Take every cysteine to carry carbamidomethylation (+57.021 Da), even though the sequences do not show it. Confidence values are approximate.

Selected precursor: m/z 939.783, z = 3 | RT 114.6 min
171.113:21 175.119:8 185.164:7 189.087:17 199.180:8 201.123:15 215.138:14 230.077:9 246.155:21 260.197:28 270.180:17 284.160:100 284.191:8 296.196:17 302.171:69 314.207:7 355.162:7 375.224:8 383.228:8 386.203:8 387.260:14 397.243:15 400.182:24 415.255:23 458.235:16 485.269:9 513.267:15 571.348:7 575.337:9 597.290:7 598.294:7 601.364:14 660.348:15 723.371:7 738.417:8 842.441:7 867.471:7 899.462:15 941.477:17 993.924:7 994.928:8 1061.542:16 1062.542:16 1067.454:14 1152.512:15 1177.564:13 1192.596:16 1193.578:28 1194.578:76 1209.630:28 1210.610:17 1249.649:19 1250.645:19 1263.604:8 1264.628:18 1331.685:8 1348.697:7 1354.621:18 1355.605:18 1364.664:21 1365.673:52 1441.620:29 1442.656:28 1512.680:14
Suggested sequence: TSLIVGLFGSSENASCPDDEHNNILK (prob. 99%)
Theoretical neutral mass: 2816.3287 Da
Explained intensity: 48%
Bonds covered: 15 of 25
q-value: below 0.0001
From protein: Transcriptional regulator, GntR family (SPOA0301, Q5LKS8)
Observed mass: 2816.327 Da
Order taken from the database: T1-S2, G9-N13, P17-D19, N22-I24, L25-K26
Ions assigned:
m/z 260.197: y2
m/z 601.364: y5
m/z 738.417: y6
m/z 867.471: y7
m/z 1194.578: y10
m/z 1354.621: y11
m/z 1441.620: y12
m/z 1512.680: y13
m/z 993.924: y18++
m/z 1067.454: y19++
m/z 1152.512: y21++
m/z 189.087: b2
m/z 302.171: b3
m/z 415.255: b4
m/z 571.348: b6
m/z 1177.564: y10-NH3
m/z 284.160: b3-H2O
m/z 397.243: b4-H2O
m/z 387.260: a4
m/z 201.123: int(SL)
m/z 270.180: int(IVG)
m/z 296.196: int(SLI-H2O)
m/z 314.207: int(SLI)
Further peaks fit a co-eluting peptide: VADNITAMSDGNLTVDLK (2+, m/z 938.97): b2 171.113, y3 375.224, b4 400.182, b5 513.267, y5 575.337, y10 1061.542, y11 1192.596, y13 1364.664

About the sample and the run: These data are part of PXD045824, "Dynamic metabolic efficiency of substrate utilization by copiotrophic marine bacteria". Organisms in this study: Alteromonas macleodii and Ruegeria pomeroyi DSS-3. Recorded for this sample: strain: DSS-3; material: cells; medium: acetate. The digestion used trypsin. Mass spectrometer used: Orbitrap Fusion.